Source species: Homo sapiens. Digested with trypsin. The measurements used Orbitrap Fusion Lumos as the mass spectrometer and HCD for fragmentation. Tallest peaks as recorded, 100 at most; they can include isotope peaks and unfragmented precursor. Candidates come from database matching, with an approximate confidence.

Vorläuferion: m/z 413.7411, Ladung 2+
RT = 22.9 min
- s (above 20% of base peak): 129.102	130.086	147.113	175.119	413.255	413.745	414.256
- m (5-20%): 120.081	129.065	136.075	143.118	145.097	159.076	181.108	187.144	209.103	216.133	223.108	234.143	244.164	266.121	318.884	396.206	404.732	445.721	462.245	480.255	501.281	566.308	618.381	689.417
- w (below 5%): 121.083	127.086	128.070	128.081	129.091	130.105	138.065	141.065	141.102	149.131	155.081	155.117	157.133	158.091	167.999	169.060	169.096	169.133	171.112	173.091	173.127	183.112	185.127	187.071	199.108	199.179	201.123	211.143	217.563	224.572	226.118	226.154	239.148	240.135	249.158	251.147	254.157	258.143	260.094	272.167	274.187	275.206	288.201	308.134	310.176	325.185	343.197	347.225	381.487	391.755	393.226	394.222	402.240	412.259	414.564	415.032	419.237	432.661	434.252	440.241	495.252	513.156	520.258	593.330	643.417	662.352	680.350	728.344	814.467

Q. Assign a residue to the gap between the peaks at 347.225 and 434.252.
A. Spacing 87.027 -> serine (S), residue mass 87.032.

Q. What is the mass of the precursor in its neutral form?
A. 825.468 Da, calculated as (m/z − 1.00728) × 2.

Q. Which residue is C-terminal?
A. That is lysine (K).

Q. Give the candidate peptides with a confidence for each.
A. HAALSLSK (prob. 99%)

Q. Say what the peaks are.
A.
147.113	y1
234.143	y2
347.225	y3
434.252	y4
618.381	y6
689.417	y7
209.103	b2
393.226	b4
480.255	b5
593.330	b6
129.102	y1-H2O
130.086	y1-NH3
216.133	y2-H2O
462.245	b5-H2O
662.352	b7-H2O
181.108	a2
404.732	precursor-H2O^2
413.745	precursor^2
343.197	internal AALS
130.105	y1-H2O+i